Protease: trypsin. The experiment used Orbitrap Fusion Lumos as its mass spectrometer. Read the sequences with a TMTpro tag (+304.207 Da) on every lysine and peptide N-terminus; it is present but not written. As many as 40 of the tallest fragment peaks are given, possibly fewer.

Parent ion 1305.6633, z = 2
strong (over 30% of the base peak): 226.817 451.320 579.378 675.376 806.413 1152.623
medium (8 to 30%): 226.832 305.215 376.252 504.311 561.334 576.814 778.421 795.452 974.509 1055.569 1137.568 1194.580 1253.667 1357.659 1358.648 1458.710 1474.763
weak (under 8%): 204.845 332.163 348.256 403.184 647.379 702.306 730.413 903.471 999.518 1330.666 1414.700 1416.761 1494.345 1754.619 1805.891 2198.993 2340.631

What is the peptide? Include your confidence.
- AQGNMPAYGYTPPYTDGAK 99%

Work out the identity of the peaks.
y1 (451.320), y3 (579.378), y5 (795.452), y7 (1055.569), y8 (1152.623), y9 (1253.667), b1 (376.252), b2 (504.311), b3 (561.334), b4 (675.376), b5 (806.413), b6 (903.471), b7 (974.509), b8 (1137.568), b9 (1194.580), b10 (1357.659), b11 (1458.710), y5-NH3 (778.421), a1 (348.256), a4 (647.379), int. PAY (332.163), intact tag (305.215)

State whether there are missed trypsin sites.
None.